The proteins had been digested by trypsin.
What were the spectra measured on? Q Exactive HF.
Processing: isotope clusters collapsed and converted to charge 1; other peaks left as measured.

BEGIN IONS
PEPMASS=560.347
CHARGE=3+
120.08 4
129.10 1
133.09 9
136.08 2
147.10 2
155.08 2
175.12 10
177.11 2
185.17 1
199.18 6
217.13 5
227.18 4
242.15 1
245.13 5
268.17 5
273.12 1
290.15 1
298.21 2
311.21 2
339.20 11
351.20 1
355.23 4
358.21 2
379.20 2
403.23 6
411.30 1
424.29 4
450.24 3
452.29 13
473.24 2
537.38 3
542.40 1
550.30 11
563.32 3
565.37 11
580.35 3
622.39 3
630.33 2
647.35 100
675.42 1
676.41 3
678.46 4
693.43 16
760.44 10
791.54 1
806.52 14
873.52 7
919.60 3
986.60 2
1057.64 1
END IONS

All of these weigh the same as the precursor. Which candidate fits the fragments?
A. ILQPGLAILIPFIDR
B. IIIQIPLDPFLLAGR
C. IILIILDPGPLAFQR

Best fit: A

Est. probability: 0.99
Peaks accounted for: 120.08: imm. F, 155.08: PG internal, 175.12: y1, 199.18: a2, 217.13: PF-CO internal, 227.18: b2, 242.15: LQ internal, 245.13: PF internal, 268.17: PGL internal, 273.12: y2-NH3, 290.15: y2, 298.21: LAI internal, 339.20: LQP internal, 355.23: b3, 358.21: IPF internal, 403.23: y3, 411.30: LAIL internal, 424.29: a4, 452.29: b4, 473.24: PFID internal, 550.30: y4, 565.37: PGLAIL internal, 622.39: b6, 630.33: y5-NH3, 647.35: y5, 675.42: b7-H2O, 676.41: b7-NH3, 693.43: b7, 760.44: y6, 806.52: b8, 873.52: y7, 919.60: b9, 986.60: y8, 1057.64: y9